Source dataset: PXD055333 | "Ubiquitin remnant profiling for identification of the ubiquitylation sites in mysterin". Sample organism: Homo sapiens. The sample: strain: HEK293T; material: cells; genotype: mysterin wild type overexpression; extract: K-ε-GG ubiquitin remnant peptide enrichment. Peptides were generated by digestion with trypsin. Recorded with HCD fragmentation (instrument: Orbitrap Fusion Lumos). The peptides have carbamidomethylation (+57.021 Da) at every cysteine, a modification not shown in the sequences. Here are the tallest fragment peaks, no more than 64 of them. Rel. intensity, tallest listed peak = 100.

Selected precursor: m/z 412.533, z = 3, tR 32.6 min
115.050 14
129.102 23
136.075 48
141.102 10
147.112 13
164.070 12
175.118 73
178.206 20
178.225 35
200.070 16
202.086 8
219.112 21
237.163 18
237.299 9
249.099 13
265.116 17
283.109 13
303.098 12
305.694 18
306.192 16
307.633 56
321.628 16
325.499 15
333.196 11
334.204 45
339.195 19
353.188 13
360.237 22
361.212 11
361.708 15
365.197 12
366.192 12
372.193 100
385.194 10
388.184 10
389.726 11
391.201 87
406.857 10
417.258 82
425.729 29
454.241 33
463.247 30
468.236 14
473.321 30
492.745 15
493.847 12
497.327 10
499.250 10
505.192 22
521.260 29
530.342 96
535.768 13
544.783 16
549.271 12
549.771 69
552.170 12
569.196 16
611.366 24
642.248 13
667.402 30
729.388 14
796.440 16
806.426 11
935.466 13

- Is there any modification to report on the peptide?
  Yes - oxidation on M1 and a diglycine remnant of ubiquitin on K7.

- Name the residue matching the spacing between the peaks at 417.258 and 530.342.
  Difference 113.084, in line with leucine or isoleucine (L/I) (residue mass 113.084).

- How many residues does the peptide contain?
  Its length is 8 residues.

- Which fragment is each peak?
  immonium Y	136.075
y1	175.118
a2	283.109
y4++	334.204
y5-H2O++	389.726
parent-CH4SO+++	391.201
parent-NH3+++	406.857
y2	417.258
y6-H2O++	454.241
y6++	463.247
b4-CH4SO	505.192
y3	530.342
y7-H2O++	535.768
y7++	544.783
b4	569.196
y4	667.402
y5	796.440

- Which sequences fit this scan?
  M(ox)YEEHLK(gg)R (99%)

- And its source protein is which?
  Enhancer of rudimentary homolog (ERH, P84090), residues 35 to 42.